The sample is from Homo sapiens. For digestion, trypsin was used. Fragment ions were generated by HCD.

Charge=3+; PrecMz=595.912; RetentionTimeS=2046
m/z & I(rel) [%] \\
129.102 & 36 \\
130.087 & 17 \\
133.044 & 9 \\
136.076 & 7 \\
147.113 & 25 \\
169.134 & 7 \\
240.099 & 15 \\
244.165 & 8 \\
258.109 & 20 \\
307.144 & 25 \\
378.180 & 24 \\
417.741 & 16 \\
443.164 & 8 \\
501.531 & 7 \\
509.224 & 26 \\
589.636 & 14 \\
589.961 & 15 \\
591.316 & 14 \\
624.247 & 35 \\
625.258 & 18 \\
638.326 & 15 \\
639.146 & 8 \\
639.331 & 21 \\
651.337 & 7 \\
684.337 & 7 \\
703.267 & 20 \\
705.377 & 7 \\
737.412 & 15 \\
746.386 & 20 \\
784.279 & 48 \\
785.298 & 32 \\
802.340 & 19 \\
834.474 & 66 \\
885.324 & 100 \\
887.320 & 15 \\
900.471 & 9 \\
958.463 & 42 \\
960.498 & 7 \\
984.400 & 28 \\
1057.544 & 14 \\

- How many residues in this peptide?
  Length: 16 residues.

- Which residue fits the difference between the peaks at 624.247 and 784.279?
  Spacing 160.032 -> cysteine (C) with carbamidomethylation, residue mass 160.031.

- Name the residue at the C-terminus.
  The residue is lysine (K).

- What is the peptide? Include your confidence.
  {"GSSNNQDVVTC[Carbamidomethyl]DMAC[Carbamidomethyl]K": 0.99}

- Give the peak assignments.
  [(147.113, "y(1)"), (307.144, "y(2)"), (378.180, "y(3)"), (509.224, "y(4)"), (624.247, "y(5)"), (784.279, "y(6)"), (885.324, "y(7)"), (443.164, "y(7)^2+"), (984.400, "y(8)"), (703.267, "b(7)"), (802.340, "b(8)"), (129.102, "y(1)-H2O"), (130.087, "y(1)-NH3"), (785.298, "b(8)-NH3"), (133.044, "immonium C(cam)")]